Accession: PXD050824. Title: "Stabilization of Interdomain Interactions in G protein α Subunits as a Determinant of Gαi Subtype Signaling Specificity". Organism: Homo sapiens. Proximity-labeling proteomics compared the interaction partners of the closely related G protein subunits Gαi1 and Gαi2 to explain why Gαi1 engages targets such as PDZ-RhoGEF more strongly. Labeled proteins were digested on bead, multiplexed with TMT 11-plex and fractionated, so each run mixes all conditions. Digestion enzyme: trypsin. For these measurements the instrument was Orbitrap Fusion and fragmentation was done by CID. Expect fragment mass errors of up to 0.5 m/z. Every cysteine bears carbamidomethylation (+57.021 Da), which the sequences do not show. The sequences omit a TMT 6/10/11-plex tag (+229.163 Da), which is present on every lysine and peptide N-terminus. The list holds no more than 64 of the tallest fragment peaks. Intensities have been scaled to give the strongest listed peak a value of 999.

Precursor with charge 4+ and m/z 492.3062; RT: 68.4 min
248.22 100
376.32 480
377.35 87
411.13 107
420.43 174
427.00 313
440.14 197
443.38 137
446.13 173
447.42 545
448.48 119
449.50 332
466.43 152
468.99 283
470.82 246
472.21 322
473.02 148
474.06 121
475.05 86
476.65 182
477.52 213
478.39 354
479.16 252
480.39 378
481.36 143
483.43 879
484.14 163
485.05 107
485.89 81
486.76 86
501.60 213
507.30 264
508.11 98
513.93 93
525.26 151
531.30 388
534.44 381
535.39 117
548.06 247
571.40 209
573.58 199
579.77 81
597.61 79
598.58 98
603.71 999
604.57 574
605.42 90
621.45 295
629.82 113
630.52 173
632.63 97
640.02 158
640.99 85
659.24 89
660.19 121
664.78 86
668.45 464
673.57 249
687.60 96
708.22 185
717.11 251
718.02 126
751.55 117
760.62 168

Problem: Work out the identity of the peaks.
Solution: 447.42 (y2+); 376.32 (y1+); 531.30 (b11+++); 534.44 (y3+); 478.39 (b9+++); 449.50 (b8+++); 621.45 (y4+); 717.11 (b9++); 673.57 (b8++); 760.62 (b10++); 448.48 (y2+ 13C); 535.39 (y3+ 13C); 377.35 (y1+ 13C)

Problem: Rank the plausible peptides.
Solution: SKRPALFSSSAK
Chance of being right: 90%

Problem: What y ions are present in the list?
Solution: y1, y2, y3 and y4.

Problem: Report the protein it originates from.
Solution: General transcription factor 3C polypeptide 5 (GTF3C5, Q9Y5Q8), residues 461 to 472.

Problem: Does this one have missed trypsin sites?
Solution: The chain stayed uncut after K2, which makes 1.

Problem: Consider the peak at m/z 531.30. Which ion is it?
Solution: m/z 531.30 = b11+++; the first 11 residues (SKRPALFSSSA), charge 3+.